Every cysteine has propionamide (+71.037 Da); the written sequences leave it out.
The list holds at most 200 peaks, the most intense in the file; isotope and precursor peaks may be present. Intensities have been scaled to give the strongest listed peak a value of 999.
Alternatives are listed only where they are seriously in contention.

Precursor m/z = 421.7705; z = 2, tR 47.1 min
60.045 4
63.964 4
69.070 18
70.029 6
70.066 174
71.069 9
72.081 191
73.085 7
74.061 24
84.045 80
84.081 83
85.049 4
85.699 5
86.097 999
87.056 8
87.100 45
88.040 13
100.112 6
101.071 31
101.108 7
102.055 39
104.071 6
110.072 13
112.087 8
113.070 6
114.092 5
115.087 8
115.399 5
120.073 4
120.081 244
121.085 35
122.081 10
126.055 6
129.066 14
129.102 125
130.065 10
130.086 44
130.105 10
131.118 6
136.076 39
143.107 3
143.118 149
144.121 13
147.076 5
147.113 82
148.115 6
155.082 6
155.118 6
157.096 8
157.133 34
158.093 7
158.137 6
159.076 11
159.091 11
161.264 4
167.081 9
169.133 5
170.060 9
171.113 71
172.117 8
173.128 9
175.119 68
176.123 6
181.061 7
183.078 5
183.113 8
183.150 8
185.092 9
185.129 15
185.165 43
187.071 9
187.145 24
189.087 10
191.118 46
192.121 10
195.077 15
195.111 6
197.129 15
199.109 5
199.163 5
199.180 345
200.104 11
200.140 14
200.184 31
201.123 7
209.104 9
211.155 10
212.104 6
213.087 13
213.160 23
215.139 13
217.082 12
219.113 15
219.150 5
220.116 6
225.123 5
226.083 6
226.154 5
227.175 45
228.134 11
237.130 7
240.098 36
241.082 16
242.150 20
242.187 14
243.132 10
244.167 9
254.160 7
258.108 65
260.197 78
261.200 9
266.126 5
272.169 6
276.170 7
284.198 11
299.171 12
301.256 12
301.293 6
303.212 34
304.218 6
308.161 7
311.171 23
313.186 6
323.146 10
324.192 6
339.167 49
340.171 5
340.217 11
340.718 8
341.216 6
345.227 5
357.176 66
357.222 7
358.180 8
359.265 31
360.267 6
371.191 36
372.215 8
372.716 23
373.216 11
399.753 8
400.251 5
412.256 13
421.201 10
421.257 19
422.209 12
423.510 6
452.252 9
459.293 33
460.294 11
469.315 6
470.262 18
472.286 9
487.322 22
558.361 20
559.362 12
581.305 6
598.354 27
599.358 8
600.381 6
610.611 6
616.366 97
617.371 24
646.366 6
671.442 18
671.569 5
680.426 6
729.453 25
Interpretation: LIEQVLK, probability 99%
Elemental formula: C39H71N9O11 | Theoretical neutral mass: 841.5273 Da | Intensity explained: 60% | Bond coverage: 6 of 6 | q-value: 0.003
Labelled peaks:
* 86.10 = Imm-L/I
* 199.18 = a2
* 72.08 = Imm-V
* 129.10 = y1-H2O
* 616.37 = y5
* 84.08 = Imm-K-NH3
* 147.11 = y1
* 84.05 = Imm-E-H2O
* 260.20 = y2
* 357.18 = internal-EQV
* 258.11 = internal-EQ
* 339.17 = internal-EQV-H2O
* 87.10 = Imm-L/I M+1
* 227.18 = b2
* 130.09 = y1-NH3
* 185.17 = internal-VL-CO
* 102.06 = Imm-E
* 371.19 = internal-IEQ
* 240.10 = internal-EQ-H2O
* 101.07 = Imm-Q
* 359.27 = y3
* 200.18 = a2 M+1
* 598.35 = y5-H2O
* 729.45 = y6
* 617.37 = y5 M+1
* 213.16 = internal-VL
* 487.32 = y4
* 470.26 = internal-IEQV
* 200.14 = internal-QV-CO
* 242.19 = y2-H2O
* 215.14 = internal-IE-CO
* 228.13 = internal-QV
* 130.11 = y1-H2O M+1
* 243.13 = internal-IE
* 244.17 = y4^2+
* 261.20 = y2 M+1
* 358.18 = internal-EQV M+1
* 599.36 = y5-H2O M+1
* 73.09 = Imm-V M+1
* 101.11 = Imm-K
* 469.32 = y4-H2O
* 360.27 = y3 M+1
* 148.12 = y1 M+1
* 341.22 = internal-QVL
* 340.17 = internal-EQV-H2O M+1
* 225.12 = internal-IE-H2O
* 85.05 = Imm-E-H2O M+1

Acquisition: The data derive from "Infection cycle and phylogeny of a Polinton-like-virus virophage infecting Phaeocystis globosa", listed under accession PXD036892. Experimental condition: method: Q Exactive HF. Protein cleavage by trypsin. Which fragmentation method? HCD.